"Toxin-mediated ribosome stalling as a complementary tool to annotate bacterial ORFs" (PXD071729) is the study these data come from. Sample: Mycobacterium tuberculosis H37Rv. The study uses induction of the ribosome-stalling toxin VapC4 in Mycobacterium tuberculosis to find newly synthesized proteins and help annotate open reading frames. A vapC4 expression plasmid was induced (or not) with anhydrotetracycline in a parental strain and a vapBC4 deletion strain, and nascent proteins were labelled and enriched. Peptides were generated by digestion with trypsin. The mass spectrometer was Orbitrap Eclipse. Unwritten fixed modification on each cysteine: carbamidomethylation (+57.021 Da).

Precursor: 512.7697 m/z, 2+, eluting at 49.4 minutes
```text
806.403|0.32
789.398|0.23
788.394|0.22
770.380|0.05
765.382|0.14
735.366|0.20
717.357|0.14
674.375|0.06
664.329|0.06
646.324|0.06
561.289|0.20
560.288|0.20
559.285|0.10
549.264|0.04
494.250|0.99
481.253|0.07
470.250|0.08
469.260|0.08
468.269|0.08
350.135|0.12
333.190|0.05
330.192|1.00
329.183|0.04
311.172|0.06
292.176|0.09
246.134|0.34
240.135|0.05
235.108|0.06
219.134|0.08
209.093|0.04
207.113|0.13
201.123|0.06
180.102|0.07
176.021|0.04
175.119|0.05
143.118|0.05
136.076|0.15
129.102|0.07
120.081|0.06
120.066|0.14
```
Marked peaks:
120.066,y1
120.081,F immonium
201.123,y2-18
219.134,y2
240.135,b2-18
646.324,b6-18
664.329,b6
717.357,b7-18
735.366,b7
788.394,b8-18
789.398,b8-18 isotope
806.403,b8
Peptide: EKSTFAAAVT
Estimated probability: 90%
Not ruled out: none
Modifications: none
Chemical formula: C45H73N11O16
Theoretical neutral mass: 1023.5237 Da
Precursor error: +1.1 ppm
Share of listed intensity explained: 27%
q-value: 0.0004
Organism: Mycobacterium tuberculosis
Neutral mass: 1023.525 Da